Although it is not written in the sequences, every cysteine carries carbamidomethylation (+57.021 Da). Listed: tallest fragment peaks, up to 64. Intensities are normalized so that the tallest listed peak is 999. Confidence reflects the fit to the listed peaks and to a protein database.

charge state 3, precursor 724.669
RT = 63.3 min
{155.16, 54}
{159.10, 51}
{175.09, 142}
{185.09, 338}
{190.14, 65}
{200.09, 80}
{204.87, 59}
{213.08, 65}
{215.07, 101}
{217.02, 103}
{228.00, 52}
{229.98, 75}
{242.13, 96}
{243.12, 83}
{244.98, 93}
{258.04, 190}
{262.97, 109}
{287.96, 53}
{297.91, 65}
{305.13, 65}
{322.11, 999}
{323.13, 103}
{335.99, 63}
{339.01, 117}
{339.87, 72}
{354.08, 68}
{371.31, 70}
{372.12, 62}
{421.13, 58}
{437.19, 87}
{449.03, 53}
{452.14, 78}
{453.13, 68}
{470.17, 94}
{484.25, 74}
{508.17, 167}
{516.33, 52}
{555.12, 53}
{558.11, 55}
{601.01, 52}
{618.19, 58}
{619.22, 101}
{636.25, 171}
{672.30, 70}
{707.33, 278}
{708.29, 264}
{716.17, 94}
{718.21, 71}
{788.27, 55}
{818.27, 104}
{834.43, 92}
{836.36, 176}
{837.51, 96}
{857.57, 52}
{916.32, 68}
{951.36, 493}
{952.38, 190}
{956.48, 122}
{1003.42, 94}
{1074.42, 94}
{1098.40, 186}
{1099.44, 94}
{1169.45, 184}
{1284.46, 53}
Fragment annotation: 175.09 y1; 185.09 a2; 213.08 b2; 305.13 y2-NH3; 322.11 y2; 354.08 y6++; 437.19 y3; 452.14 b4-H2O; 470.17 b4; 508.17 y4; 618.19 y5-H2O; 619.22 y5-NH3; 636.25 y5; 707.33 y6; 818.27 y7-H2O; 836.36 y7; 837.51 y7 iso1; 916.32 y16++; 951.36 y8; 952.38 y8 iso1; 1003.42 b9; 1074.42 b10; 1098.40 y9; 1099.44 y9 iso1; 1169.45 y10; 1284.46 y11
Call: VLQELGM(ox)TDAFDEAQADFR, probability 99%
PTMs: oxidation on M7 | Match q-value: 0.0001 | Observed mass: 2170.985 Da | Order not fixed by the main ion series: V1-L2, L5-T8

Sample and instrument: The sample was digested using trypsin. Fragmentation type: HCD. Fragment tolerance: 0.5 m/z.